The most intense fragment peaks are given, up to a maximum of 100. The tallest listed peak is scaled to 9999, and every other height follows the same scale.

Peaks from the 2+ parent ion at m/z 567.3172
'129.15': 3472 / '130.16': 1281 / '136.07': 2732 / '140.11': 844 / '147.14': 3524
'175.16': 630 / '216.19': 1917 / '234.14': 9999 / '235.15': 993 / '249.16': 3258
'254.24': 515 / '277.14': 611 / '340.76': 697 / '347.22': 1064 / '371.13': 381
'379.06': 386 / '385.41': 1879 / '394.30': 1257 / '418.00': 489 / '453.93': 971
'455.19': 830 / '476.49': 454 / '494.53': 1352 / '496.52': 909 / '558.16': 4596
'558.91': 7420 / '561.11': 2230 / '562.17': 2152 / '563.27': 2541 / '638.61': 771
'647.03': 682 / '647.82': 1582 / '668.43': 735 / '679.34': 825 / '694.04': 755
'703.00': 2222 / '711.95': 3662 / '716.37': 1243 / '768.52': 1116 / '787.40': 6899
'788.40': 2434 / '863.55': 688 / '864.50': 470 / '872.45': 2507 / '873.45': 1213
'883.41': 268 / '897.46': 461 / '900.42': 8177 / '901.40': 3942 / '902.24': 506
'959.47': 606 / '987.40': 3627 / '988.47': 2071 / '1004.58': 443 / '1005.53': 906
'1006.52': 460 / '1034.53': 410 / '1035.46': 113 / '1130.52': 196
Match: NRAISSSAISK
Probability: 99%
PTMs: none; Calculated monoisotopic mass: 1132.6200 Da; Error: -0.2 ppm; Share of listed intensity explained: 57%; Bond coverage: 6 of 10; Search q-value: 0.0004; Protein: Cleavage and polyadenylation specificity factor subunit 7 (Cpsf7, Q8BTV2); Protein positions: 344-354; Taxon: Mus musculus; Neutral mass: 1132.620 Da
Fragment ions: y1-H2O 129.15, y1 147.14, y2-H2O 216.19, y2 234.14, b2-NH3 254.24, y3 347.22, b8^2 394.30, b4 455.19, b10^2 494.53, p-H2O^2 558.16, y7 679.34, b7 716.37, b8 787.40, b8 isotope 788.40, y9 863.55, y9 isotope 864.50, a9 872.45, b9-NH3 883.41, b9 900.42, b9 isotope 901.40, a10 959.47, b10 987.40, b10 isotope 988.47

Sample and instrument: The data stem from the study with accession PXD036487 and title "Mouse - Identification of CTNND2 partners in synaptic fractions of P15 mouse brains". Source organism: Mus musculus. Sample conditions: strain: Swiss; material: brain synaptic membrane fraction; time: postnatal day 15. enzyme=trypsin. MS instrument: Orbitrap Fusion | fragmentation: HCD. Expect fragment mass errors of up to 0.5 m/z.